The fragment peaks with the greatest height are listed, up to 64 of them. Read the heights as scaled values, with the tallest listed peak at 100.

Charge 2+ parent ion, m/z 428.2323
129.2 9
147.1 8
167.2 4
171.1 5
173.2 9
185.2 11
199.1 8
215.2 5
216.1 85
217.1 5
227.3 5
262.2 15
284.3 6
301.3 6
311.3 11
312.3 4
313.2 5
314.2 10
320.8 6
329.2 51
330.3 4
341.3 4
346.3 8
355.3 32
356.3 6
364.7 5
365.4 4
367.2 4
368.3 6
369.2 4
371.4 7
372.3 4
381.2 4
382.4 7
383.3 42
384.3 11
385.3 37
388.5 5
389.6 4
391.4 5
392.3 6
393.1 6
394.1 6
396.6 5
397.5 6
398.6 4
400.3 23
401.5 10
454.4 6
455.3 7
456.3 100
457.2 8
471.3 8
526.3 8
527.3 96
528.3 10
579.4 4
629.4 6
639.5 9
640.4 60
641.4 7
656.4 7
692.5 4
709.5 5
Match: TNLAAAER(+10.01) (prob. 99%)
Theoretical neutral mass: 854.4485 Da
Bond coverage: 6 of 7
Protein match: V-type proton ATPase subunit C (VMA5, P31412)
Residues the ladder does not order: T1-N2
Peak assignments: y4 at 456.3, y5 at 527.3, b2 at 216.1, y6 at 640.4, b3 at 329.2, y3 at 385.3, b4 at 400.3, b3-H2O at 311.3, y1 at 185.2, y5 isotope at 528.3, y2 at 314.2, b2-NH3 at 199.1, y4 isotope at 457.2, b5 at 471.3, y6 isotope at 641.4, b5-NH3 at 454.4, a3 at 301.3, y1-H2O at 167.2, y3-H2O at 367.2

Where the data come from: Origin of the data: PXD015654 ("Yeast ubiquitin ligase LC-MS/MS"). Species sampled: Saccharomyces cerevisiae. Conditions of this sample: material: cells; medium: synthetic complete medium (SILAC light/heavy); time: early logarithmic phase. Cleaved with trypsin. Setup: LTQ Orbitrap Velos, CID. Fragment m/z values are accurate only to about 0.5.